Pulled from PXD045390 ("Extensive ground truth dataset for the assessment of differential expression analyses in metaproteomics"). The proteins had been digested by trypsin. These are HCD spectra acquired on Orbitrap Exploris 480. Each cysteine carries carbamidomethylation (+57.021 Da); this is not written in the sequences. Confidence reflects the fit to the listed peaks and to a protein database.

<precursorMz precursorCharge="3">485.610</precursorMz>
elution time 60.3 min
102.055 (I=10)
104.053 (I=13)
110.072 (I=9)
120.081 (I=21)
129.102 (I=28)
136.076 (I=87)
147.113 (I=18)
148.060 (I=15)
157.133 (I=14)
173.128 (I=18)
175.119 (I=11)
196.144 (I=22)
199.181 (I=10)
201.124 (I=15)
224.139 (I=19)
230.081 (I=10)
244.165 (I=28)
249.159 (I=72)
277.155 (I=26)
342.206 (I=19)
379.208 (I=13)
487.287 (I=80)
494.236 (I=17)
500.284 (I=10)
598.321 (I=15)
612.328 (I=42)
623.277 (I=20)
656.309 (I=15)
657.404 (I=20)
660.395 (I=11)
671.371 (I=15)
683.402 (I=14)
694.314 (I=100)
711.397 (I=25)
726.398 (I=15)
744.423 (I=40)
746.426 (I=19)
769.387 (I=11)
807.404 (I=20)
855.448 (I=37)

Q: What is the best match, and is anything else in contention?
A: IGRPMGVSGLPTAAK, 99%

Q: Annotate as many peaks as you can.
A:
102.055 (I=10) [unknown]
104.053 (I=13) [immonium M]
110.072 (I=9) [unknown]
120.081 (I=21) [unknown]
129.102 (I=28) [y1-H2O]
136.076 (I=87) [unknown]
147.113 (I=18) [y1]
148.060 (I=15) [unknown]
157.133 (I=14) [unknown]
173.128 (I=18) [unknown]
175.119 (I=11) [unknown]
196.144 (I=22) [unknown]
199.181 (I=10) [unknown]
201.124 (I=15) [y2-NH3]
224.139 (I=19) [unknown]
230.081 (I=10) [unknown]
244.165 (I=28) [unknown]
249.159 (I=72) [unknown]
277.155 (I=26) [unknown]
342.206 (I=19) [unknown]
379.208 (I=13) [unknown]
487.287 (I=80) [y5]
494.236 (I=17) [unknown]
500.284 (I=10) [unknown]
598.321 (I=15) [unknown]
612.328 (I=42) [b6]
623.277 (I=20) [unknown]
656.309 (I=15) [unknown]
657.404 (I=20) [unknown]
660.395 (I=11) [unknown]
671.371 (I=15) [y14++]
683.402 (I=14) [a7]
694.314 (I=100) [unknown]
711.397 (I=25) [b7]
726.398 (I=15) [unknown]
744.423 (I=40) [y8]
746.426 (I=19) [unknown]
769.387 (I=11) [unknown]
807.404 (I=20) [unknown]
855.448 (I=37) [b9]

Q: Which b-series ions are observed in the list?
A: b6, b7 and b9.

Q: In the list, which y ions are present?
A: y1, y5, y8 and y14.

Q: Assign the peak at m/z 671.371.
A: Assignment for m/z 671.371: y14++, i.e. the last 14 residues (GRPMGVSGLPTAAK), charge 2+.